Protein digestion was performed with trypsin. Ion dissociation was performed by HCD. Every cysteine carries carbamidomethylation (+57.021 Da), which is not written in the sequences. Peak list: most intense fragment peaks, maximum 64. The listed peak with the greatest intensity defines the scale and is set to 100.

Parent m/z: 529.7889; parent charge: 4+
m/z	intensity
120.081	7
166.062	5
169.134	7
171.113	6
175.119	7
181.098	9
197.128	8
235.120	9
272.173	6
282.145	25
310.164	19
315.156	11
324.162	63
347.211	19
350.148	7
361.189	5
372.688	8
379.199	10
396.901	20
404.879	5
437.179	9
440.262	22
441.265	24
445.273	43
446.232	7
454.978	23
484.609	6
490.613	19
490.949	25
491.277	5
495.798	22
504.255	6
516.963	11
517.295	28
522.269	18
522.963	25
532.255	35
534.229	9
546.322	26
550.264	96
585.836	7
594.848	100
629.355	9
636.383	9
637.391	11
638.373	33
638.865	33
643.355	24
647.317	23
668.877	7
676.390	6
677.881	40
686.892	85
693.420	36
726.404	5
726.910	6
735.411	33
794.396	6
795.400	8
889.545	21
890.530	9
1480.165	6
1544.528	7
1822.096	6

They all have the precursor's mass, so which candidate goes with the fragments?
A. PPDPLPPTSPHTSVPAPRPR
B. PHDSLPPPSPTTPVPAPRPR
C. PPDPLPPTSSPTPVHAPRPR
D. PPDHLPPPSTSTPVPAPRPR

Option B: PHDSLPPPSPTTPVPAPRPR. Count the b and y ions that match: 5 for A, 22 for B, 2 for C and 7 for D.

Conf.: high
Ion assignments: 175.119 [y1], 272.173 [y2], 693.420 [y6], 347.211 [y6++], 889.545 [y8], 445.273 [y8++], 495.798 [y9++], 546.322 [y10++], 594.848 [y11++], 396.901 [y11+++], 638.373 [y12++], 686.892 [y13++], 735.411 [y14++], 490.613 [y14+++], 522.963 [y15+++], 235.120 [b2], 350.148 [b3], 437.179 [b4], 550.264 [b5], 647.317 [b6], 324.162 [b6++], 372.688 [b7++], 676.390 [y6-NH3], 585.836 [y11-H2O++], 629.355 [y12-H2O++], 677.881 [y13-H2O++], 726.404 [y14-H2O++], 726.910 [y14-NH3++], 532.255 [b5-H2O], 315.156 [b6-H2O++], 504.255 [b10-H2O++], 522.269 [a5], 169.134 [PV-CO internal], 197.128 [PV internal], 282.145 [PPS internal], 379.199 [PPPS internal], 490.949 [y14+++ iso1]